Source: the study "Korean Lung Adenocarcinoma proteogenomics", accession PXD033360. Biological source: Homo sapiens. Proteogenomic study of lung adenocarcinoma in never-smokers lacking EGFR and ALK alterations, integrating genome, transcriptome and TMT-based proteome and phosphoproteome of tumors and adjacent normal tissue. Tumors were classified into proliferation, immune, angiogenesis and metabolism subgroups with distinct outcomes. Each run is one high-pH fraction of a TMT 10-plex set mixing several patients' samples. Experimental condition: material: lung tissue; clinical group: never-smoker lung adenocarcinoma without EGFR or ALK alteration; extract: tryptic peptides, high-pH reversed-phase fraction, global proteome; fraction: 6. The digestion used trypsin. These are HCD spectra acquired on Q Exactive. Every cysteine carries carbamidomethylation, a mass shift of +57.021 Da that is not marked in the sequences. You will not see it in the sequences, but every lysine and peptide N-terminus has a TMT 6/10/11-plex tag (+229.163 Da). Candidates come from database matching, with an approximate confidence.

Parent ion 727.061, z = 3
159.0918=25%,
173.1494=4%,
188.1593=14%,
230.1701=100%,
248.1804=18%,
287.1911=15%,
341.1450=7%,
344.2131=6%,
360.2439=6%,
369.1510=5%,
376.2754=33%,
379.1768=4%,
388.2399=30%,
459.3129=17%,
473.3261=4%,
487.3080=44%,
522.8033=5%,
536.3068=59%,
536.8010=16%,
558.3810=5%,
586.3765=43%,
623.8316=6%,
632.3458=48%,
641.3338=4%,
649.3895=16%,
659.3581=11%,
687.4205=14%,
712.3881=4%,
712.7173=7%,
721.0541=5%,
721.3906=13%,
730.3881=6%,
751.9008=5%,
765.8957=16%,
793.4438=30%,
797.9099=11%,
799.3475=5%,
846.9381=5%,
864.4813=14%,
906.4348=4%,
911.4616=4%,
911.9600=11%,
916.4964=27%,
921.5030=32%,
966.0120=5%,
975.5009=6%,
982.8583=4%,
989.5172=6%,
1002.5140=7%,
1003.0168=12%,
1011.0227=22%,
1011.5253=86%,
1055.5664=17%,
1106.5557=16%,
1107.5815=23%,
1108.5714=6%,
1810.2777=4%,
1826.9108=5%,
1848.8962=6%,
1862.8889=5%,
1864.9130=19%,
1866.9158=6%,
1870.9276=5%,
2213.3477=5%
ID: GTVVTNDRWGAGSICK
Posterior probability: 0.99
Chemical formula: C88[13C]8H157N25[15N]2O28S
Share of listed intensity explained: 64%
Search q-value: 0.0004
Observed mass: 2178.161 Da
Order not shown by the fragments: N6-D7, G12-S13
Labelled peaks:
159.0918=25% immonium W,
173.1494=4% ?,
188.1593=14% ?,
230.1701=100% tag ion,
248.1804=18% ?,
287.1911=15% b1,
341.1450=7% ?,
344.2131=6% ?,
360.2439=6% a2,
369.1510=5% ?,
376.2754=33% y1,
379.1768=4% ?,
388.2399=30% b2,
459.3129=17% a3,
473.3261=4% ?,
487.3080=44% b3,
522.8033=5% ?,
536.3068=59% y2,
536.8010=16% b8^2,
558.3810=5% a4,
586.3765=43% b4,
623.8316=6% y9-17^2,
632.3458=48% y9^2,
641.3338=4% ?,
649.3895=16% y3,
659.3581=11% ?,
687.4205=14% b5,
712.3881=4% ?,
712.7173=7% ?,
721.0541=5% parent-18^3,
721.3906=13% parent-17^3,
730.3881=6% ?,
751.9008=5% ?,
765.8957=16% b13^2,
793.4438=30% y5,
797.9099=11% ?,
799.3475=5% ?,
846.9381=5% y13^2,
864.4813=14% y6,
906.4348=4% ?,
911.4616=4% ?,
911.9600=11% ?,
916.4964=27% b7,
921.5030=32% y7,
966.0120=5% ?,
975.5009=6% ?,
982.8583=4% ?,
989.5172=6% ?,
1002.5140=7% ?,
1003.0168=12% ?,
1011.0227=22% ?,
1011.5253=86% ?,
1055.5664=17% b8-17,
1106.5557=16% ?,
1107.5815=23% y8,
1108.5714=6% ?,
1810.2777=4% ?,
1826.9108=5% ?,
1848.8962=6% ?,
1862.8889=5% ?,
1864.9130=19% ?,
1866.9158=6% ?,
1870.9276=5% ?,
2213.3477=5% ?